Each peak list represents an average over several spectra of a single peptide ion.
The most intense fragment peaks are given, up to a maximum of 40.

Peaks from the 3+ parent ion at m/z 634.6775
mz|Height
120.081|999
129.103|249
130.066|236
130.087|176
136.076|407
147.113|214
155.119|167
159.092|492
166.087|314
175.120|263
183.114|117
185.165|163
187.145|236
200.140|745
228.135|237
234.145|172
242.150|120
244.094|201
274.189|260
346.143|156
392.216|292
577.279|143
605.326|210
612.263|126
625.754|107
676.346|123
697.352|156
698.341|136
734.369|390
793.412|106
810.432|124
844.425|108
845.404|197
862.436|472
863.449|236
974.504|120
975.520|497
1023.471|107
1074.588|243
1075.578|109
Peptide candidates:
#1 NIGDTLTIVLQENVSASK [0.99]
Mods: none; Calculated monoisotopic mass: 1901.0106 Da; Explained intensity: 53%; Bonds covered: 9 of 17; Source protein: Flagellar L-ring protein (flgH, P0A6S0)
Marked peaks: y1 (147.11) | y2 (234.15) | y4 (392.22) | y6 (605.33) | y7 (734.37) | y8 (862.44) | y9 (975.52) | y10 (1074.59) | b2 (228.14) | y1-H2O (129.10) | y1-NH3 (130.09) | y8-H2O (844.43) | y8-NH3 (845.40) | b7-H2O (697.35) | b7-NH3 (698.34) | b8-H2O (810.43) | a2 (200.14) | internal-LQ (242.15) | internal-EN (244.09) | y8 M+1 (863.45) | y10 M+1 (1075.58)

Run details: Sample: Escherichia coli. Fragment ions were generated by HCD.